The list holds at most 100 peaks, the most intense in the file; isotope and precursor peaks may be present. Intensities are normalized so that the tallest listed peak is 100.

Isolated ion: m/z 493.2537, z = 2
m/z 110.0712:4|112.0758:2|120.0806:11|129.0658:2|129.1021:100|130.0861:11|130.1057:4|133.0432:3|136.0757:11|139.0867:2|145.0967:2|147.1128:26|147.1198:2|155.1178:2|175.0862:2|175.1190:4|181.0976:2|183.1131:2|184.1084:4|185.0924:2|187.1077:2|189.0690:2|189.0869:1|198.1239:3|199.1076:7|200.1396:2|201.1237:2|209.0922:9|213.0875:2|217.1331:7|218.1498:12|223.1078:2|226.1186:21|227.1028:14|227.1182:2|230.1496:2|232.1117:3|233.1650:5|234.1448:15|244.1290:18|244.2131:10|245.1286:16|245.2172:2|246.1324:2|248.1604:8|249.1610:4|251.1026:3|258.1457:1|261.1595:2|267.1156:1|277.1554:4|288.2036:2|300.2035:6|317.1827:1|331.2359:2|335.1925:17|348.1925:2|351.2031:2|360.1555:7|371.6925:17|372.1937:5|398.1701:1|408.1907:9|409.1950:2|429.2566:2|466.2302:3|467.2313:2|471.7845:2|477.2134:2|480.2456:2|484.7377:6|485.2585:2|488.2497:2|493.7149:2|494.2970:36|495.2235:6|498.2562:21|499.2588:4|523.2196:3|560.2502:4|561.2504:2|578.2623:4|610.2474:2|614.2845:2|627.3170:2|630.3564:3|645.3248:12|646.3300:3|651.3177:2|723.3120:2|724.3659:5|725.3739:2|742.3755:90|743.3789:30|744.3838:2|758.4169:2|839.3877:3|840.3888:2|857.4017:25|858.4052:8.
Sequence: KDPFYSTK
P(correct): 99%
PTMs: none; Precursor error: +1.2 ppm; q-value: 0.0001; From protein: TLDc domain-containing protein (EHI_060440, B1N3Z9); Location: 191-198; Stretches of unproven order: none
Identified fragments: y1 at 147.11, y2 at 248.16, y3 at 335.19, y4 at 498.26, y5 at 645.32, y6 at 742.38, y6^2+ at 371.69, y7 at 857.40, b2 at 244.13, b4 at 488.25, b5 at 651.32, b7 at 839.39, y1-18 at 129.10, y1-17 at 130.09, y2-18 at 230.15, y3-18 at 317.18, y4-18 at 480.25, y5-18 at 627.32, y6-18 at 724.37, b2-18 at 226.12, b2-17 at 227.10, precursor-17^2+ at 484.74, internal DP-28 at 185.09, internal ST at 189.09, internal DP at 213.09, internal PF-28 at 217.13, internal YS-28 at 223.11, internal PF at 245.13, internal YS at 251.10, internal DPF at 360.16, internal FYS at 398.17, internal PFY at 408.19, internal PFYS at 495.22, internal DPFY at 523.22, imm F at 120.08, imm Y at 136.08, y1-18 isotope at 130.11, internal PF isotope at 246.13, y6^2+ isotope at 372.19, internal PFY isotope at 409.20, y4 isotope at 499.26, y5 isotope at 646.33, y6-18 isotope at 725.37, y6 isotope at 743.38, y6 2nd isotope at 744.38, b7 isotope at 840.39, y7 isotope at 858.41

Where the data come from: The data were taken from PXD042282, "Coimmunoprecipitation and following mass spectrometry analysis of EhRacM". Organism(s): Entamoeba histolytica HM-1:IMSS. Sample conditions: strain: HM-1:IMSS; material: trophozoites; genotype: empty vector (pEhEx-HA mock); treatment: DSP crosslinking; medium: BIS medium; extract: anti-HA co-immunoprecipitation eluate. Protein digestion was performed with trypsin. Spectra were acquired on Orbitrap Fusion Lumos.